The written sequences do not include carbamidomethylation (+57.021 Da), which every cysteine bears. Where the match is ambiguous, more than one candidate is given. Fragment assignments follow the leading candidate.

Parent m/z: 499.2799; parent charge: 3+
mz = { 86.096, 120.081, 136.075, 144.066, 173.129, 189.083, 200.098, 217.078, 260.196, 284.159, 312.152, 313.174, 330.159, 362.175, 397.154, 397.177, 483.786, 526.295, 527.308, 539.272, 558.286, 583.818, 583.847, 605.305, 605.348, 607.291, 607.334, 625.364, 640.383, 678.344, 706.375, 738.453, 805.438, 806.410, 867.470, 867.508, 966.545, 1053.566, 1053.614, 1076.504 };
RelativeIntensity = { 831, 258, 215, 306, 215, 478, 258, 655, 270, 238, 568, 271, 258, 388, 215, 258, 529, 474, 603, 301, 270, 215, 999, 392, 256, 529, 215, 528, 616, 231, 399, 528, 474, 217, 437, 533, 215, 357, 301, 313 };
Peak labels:
260.196 → y2 +LK
526.295 → y4 +HE
625.364 → y5 +V
738.453 → y6 +I
867.508 → y7 +E
966.545 → y8 +V
483.786 → y8++
1053.614 → y9 +S
527.308 → y9++
583.847 → y10++ +L
640.383 → y11++ +L
217.078 → b2 +DT
330.159 → b3 +L
312.152 → b3-H2O
86.096 → L/I immonium
Match: DTLLSVEIVHELK, 99%
Monoisotopic mass: 1494.8294 Da; Precursor error: -7.7 ppm; Protein match: Cap-specific mRNA (nucleoside-2'-O-)-methyltransferase 1 (CMTR1, Q8N1G2); Location: 634-646; Residues the ladder does not order: D1-T2, H10-E11, L12-K13

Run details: Species of origin: Homo sapiens. Sample conditions: material: induced pluripotent stem cells; strain: 32R1-P32. The peptides come from proteins digested with trypsin. The spectra were recorded on TripleTOF 5600.